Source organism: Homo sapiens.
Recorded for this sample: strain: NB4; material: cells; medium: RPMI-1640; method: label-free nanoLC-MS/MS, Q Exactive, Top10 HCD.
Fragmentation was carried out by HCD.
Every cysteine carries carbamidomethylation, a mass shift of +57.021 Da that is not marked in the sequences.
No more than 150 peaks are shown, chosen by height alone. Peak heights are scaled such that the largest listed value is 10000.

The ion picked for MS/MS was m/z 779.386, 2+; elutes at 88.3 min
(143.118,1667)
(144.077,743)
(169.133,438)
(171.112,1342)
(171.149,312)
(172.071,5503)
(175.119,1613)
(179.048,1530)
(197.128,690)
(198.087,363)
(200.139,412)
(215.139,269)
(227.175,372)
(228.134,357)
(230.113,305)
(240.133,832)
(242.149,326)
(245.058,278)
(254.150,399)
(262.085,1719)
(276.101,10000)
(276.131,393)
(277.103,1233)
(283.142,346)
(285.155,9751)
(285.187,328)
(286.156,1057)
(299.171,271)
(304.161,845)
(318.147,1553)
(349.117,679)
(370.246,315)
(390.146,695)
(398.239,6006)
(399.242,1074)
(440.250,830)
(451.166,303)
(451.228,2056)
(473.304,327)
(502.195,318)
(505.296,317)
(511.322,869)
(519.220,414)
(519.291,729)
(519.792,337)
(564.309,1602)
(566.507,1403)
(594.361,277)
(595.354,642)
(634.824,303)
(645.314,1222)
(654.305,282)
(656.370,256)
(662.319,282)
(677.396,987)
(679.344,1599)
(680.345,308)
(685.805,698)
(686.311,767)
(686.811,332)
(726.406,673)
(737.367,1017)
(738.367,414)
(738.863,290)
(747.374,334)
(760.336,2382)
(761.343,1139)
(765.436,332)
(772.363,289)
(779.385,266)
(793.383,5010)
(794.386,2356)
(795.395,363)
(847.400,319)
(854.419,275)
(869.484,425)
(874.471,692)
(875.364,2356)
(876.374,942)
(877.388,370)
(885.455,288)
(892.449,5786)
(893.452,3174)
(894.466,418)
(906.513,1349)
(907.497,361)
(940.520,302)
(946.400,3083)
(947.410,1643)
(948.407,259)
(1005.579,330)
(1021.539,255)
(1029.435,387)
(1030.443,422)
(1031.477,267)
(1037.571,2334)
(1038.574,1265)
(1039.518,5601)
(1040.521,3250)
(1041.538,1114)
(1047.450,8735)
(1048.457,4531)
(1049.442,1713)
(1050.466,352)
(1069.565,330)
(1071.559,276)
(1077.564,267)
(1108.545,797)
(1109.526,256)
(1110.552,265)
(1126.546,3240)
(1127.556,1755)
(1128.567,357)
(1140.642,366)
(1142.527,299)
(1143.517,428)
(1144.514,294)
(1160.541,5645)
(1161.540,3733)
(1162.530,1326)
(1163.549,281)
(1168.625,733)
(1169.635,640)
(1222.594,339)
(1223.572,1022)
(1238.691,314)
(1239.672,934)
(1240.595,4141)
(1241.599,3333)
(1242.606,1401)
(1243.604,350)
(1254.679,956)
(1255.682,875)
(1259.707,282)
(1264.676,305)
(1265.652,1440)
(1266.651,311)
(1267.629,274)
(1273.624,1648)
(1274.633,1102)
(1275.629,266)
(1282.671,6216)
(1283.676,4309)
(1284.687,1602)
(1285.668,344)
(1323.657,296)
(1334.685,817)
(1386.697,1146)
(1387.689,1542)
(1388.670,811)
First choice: (+43.01)-QLLLTADDRVNPC 0.99
Modifications: carbamylation on the N-terminus
Protein match: Fructose-bisphosphate aldolase A (ALDOA, P04075)
Residues: 61-73
Taxon: Homo sapiens
Residues whose order the peaks leave open: none
Peak assignments: 179.048 y1, 276.101 y2, 390.146 y3, 645.314 y5, 760.336 y6, 875.364 y7, 946.400 y8, 1047.450 y9, 1160.541 y10, 1273.624 y11, 1386.697 y12, 172.071 b1, 285.155 b2, 398.239 b3, 511.322 b4, 1069.565 b9, 1168.625 b10, 1282.671 b11, 1029.435 y9-H2O, 1142.527 y10-H2O, 1143.517 y10-NH3, 594.361 b5-H2O, 595.354 b5-NH3, 1264.676 b11-H2O, 1265.652 b11-NH3, 144.077 a1, 370.246 a3, 1140.642 a10, 1254.679 a11, 779.385 precursor 2+, 197.128 internal LT-H2O, 215.139 internal LT, 227.175 internal LL, 277.103 y2 13C, 286.156 b2 13C, 399.242 b3 13C, 761.343 y6 13C, 876.374 y7 13C, 947.410 y8 13C, 948.407 y8 13C2, 1030.443 y9-H2O 13C, 1048.457 y9 13C, 1144.514 y10-NH3 13C, 1161.540 y10 13C, 1169.635 b10 13C, 1255.682 a11 13C, 1266.651 b11-NH3 13C, 1274.633 y11 13C, 1275.629 y11 13C2, 1283.676 b11 13C, 1284.687 b11 13C2, 1387.689 y12 13C